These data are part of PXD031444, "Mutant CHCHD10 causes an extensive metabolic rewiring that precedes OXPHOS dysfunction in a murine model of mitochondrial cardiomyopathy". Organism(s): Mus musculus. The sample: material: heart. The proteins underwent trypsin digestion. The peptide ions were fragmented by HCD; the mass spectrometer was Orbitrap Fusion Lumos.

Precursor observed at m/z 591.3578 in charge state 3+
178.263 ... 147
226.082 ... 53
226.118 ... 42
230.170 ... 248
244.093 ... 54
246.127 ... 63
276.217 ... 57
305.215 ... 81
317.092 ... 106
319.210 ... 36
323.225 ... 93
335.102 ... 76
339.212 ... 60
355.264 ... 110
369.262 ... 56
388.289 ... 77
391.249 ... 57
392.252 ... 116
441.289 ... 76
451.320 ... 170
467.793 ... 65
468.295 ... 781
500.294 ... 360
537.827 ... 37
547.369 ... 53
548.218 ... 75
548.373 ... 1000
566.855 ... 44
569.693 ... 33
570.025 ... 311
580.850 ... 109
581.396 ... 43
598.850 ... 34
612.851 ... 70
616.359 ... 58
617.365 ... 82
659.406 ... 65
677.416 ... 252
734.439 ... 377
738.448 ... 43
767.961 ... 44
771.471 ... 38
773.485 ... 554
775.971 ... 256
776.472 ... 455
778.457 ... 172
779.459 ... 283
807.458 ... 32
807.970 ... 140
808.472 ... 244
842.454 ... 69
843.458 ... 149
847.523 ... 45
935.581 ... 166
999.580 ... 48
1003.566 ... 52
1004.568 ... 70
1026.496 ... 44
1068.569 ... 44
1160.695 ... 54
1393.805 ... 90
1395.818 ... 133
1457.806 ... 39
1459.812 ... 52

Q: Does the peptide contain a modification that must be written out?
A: Yes. Modification entry: a TMTpro tag on the N-terminus, a TMTpro tag on K1, oxidation on M2 and a TMTpro tag on K7.

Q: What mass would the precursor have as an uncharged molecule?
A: 1771.052 Da, which is the difference m/z − 1.00728 multiplied by 3.

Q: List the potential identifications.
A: [TMTpro]-K[TMTpro]M[Oxidation]DPQPK[TMTpro] (confidence 0.95)

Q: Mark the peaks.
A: y1 = 451.320, y2 = 548.373, y4 = 773.485, b1²⁺ = 369.262, b3 = 999.580, b3²⁺ = 500.294, b5²⁺ = 612.851, y3-NH3 = 659.406, b3-CH4SO = 935.581, b5-CH4SO = 1160.695, precursor-CH4SO³⁺ = 570.025, cleaved tag = 305.215

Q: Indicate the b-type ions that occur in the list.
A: b1, b3 and b5.

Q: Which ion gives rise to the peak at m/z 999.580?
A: m/z 999.580, ion b3, the first 3 residues (KMD), charge 1+.